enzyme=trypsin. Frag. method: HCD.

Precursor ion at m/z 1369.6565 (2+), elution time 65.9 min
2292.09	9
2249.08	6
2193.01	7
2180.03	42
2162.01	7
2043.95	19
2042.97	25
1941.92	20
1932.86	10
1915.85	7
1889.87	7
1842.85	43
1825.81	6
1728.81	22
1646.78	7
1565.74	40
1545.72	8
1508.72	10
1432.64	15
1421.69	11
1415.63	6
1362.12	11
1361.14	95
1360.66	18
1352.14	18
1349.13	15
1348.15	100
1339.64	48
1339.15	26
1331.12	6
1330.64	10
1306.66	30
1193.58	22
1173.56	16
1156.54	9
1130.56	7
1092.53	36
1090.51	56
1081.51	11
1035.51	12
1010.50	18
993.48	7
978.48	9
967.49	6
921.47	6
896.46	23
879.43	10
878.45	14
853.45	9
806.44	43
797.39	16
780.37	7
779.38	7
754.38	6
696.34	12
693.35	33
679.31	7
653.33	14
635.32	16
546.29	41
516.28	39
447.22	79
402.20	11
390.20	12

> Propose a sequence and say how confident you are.
1) ISNSR[Deamidated]HTVNYGSDLTGGGDLFVGNEK - confident, 99%

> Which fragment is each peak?
390.20 y3+; 402.20 b4+; 447.22 y4+; 546.29 y5+; 679.31 b6-NH3+; 693.35 y6+; 696.34 b6+; 779.38 b7-H2O+; 780.37 b7-NH3+; 797.39 b7+; 806.44 y7+; 878.45 b8-H2O+; 879.43 b8-NH3+; 896.46 b8+; 921.47 y8+; 978.48 y9+; 993.48 b9-NH3+; 1010.50 b9+; 1035.51 y10+; 1081.51 y21-H2O++; 1090.51 y21++; 1092.53 y11+; 1156.54 b10-NH3+; 1173.56 b10+; 1193.58 y12+; 1306.66 y13+; 1360.66 precursor-H2O++; 1361.14 precursor-NH3++; 1421.69 y14+; 1432.64 b13+; 1508.72 y15+; 1545.72 b14+; 1565.74 y16+; 1646.78 b15+; 1728.81 y17+; 1825.81 y18-NH3+; 1842.85 y18+; 1915.85 b19-NH3+; 1932.86 b19+; 1941.92 y19+; 2042.97 y20+; 2162.01 y21-H2O+; 2180.03 y21+; 2193.01 b21+; 2292.09 b22+